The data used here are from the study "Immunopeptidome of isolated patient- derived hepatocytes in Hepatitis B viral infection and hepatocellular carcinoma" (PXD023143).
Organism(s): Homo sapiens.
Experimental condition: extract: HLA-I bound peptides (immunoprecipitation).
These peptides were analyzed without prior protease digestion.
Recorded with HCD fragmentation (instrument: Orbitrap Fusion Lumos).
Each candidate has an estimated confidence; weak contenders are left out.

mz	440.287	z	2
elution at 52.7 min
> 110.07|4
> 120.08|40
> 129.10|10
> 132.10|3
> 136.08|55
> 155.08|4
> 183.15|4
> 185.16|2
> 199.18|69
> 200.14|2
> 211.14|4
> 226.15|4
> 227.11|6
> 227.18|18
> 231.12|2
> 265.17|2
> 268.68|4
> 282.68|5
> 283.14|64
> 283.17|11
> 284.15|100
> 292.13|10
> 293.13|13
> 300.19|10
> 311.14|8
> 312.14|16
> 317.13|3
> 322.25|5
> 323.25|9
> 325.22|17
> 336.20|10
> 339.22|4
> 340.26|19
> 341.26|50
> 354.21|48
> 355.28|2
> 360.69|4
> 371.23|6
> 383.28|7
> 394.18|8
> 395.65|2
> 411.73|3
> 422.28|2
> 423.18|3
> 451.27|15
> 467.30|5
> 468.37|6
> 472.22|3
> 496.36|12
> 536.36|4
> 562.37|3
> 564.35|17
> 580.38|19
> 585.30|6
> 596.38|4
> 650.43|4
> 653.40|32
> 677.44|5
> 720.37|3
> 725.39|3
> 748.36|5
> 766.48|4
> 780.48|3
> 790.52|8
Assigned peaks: y3 +PLA 300.19, y4 +A 371.23, y6 +PK 596.38, y7 +G 653.40, y8 +I 766.48, b2 +LI 227.18, b6 580.38, b7 +P 677.44, b7 2+ 339.22, b8 +L 790.52, b6-H2O 562.37, a2 199.18, GPK internal 283.17, GPKA internal 354.21
Proposed sequence: LIGPKAPLA
Posterior probability: 99%
Chemical formula: C42H74N10O10 | Calculated monoisotopic mass: 878.5589 Da | Intensity explained: 29% | From protein: Hydroxymethylglutaryl-CoA synthase, mitochondrial (HMGCS2, P54868) | Observed mass: 878.559 Da
Looks chimeric with: RLLLPGELAKHA [z=3] - y2 227.11, b3 383.28, b4 496.36, b6 650.43, y7 725.39